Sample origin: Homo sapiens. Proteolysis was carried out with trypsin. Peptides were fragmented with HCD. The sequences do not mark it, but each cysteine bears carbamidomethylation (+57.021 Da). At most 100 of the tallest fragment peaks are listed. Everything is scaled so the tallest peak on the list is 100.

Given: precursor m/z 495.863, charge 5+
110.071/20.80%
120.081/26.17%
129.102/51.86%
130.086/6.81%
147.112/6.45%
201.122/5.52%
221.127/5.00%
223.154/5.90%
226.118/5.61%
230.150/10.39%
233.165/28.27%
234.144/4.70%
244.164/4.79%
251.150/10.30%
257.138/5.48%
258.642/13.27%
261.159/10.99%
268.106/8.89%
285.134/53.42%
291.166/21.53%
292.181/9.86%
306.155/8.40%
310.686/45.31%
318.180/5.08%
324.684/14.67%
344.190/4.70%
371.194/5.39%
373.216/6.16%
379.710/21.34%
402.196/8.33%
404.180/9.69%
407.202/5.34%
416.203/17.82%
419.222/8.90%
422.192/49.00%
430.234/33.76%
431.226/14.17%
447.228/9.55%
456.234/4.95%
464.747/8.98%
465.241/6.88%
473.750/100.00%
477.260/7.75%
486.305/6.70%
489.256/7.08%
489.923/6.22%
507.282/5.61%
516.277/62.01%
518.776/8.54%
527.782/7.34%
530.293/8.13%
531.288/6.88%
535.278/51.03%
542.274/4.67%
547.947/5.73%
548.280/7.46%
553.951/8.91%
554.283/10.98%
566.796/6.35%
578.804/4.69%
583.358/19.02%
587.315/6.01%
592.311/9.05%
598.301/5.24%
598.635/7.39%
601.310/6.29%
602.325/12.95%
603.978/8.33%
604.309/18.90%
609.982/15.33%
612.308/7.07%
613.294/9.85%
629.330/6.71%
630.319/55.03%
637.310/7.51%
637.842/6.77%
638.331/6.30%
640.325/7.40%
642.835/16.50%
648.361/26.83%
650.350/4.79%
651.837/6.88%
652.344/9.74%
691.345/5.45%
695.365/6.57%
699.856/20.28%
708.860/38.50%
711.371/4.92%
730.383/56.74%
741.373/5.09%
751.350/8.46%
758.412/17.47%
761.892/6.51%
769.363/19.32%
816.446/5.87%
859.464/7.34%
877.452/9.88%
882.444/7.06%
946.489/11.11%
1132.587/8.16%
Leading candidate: FHHLIPAHTFTNISTKNPQGSK [secure]
PTMs: none | Chemical formula: C112H171N33O31 | Intensity explained: 70% | From protein: Endonuclease/exonuclease/phosphatase family domain-containing protein 1 (EEPD1, Q7L9B9) | Location: 466-487 | Species: Homo sapiens | Observed mass: 2474.279 Da | Residues whose order the peaks leave open: F1-H2, P6-A7
Peak annotations: 110.07 imm H, 120.08 imm F, 129.10 y1-H2O, 130.09 y1-NH3, 147.11 y1, 201.12 internal IS, 223.15 internal HL-CO, 226.12 internal PQ, 230.15 internal TK, 234.14 y2, 251.15 internal HL, 257.14 a2, 258.64 y5(2+), 285.13 b2, 291.17 y3, 306.16 internal PAH, 324.68 b5(2+), 344.19 internal TKN, 371.19 y7-NH3(2+), 379.71 y7(2+), 402.20 y4-NH3, 404.18 b3-H2O, 407.20 internal PAHT, 419.22 y4, 422.19 b3, 430.23 y8(2+), 431.23 internal STKN, 464.75 y9-H2O(2+), 465.24 y9-NH3(2+), 473.75 y9(2+), 477.26 b8(2+), 507.28 a4, 516.28 y5, 518.78 b9-H2O(2+), 527.78 b9(2+), 530.29 y10(2+), 535.28 b4, 553.95 y15(3+), 554.28 y15(3+)+i, 578.80 y11-NH3(2+), 587.32 y11(2+), 592.31 b10-H2O(2+), 601.31 b10(2+), 609.98 y17(3+), 612.31 y6-H2O, 613.29 y6-NH3, 629.33 y12-NH3(2+), 630.32 y6, 637.84 y12(2+), 642.84 b11-H2O(2+), 648.36 b5, 651.84 b11(2+), 652.34 b11(2+)+i, 699.86 b12-H2O(2+), 708.86 b12(2+), 711.37 y13(2+), 758.41 y7, 761.89 y14(2+), 816.45 b7, 859.46 y8, 946.49 y9